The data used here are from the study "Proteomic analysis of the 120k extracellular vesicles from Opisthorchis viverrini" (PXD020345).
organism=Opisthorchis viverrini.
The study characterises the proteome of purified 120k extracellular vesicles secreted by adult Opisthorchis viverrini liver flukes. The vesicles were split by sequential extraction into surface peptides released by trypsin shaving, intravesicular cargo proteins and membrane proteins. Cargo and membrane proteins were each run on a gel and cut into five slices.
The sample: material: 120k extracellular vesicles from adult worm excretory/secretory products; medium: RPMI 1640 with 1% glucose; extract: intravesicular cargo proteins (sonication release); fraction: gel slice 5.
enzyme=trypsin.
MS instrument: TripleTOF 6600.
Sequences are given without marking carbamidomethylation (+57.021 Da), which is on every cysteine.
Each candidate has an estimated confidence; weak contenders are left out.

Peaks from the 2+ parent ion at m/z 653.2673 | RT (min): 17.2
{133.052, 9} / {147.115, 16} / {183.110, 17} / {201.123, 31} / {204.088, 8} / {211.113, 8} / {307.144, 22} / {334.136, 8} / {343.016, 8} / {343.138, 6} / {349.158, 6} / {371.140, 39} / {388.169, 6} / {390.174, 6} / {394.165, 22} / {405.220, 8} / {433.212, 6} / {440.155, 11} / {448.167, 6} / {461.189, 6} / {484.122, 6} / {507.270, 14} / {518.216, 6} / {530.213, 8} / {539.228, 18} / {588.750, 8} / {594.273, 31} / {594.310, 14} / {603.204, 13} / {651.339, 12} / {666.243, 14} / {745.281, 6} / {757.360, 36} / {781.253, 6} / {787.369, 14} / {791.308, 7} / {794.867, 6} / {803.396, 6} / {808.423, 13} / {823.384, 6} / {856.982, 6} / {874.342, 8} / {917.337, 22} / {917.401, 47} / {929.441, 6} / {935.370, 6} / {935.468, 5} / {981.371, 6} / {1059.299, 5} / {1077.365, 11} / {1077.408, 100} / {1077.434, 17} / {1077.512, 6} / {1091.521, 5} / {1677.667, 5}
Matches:
- EVCCYSISCK [99%]
Calculated monoisotopic mass: 1304.5199 Da | Precursor error: +0.1 ppm | Explained intensity: 55% | Cleavages seen: 9 of 9 | Stretches of unproven order: none
Interpreted peaks: 147.115 = y1 +K, 307.144 = y2 +C, 394.165 = y3 +S, 507.270 = y4 +I, 594.273 = y5 +S, 757.360 = y6 +Y, 917.401 = y7 +C, 1077.408 = y8 +C, 539.228 = y8^2+, 588.750 = y9^2+ +V, 530.213 = y8-H2O^2+, 211.113 = b2-H2O, 371.140 = b3-H2O, 781.253 = b6-H2O, 981.371 = b8-H2O, 201.123 = a2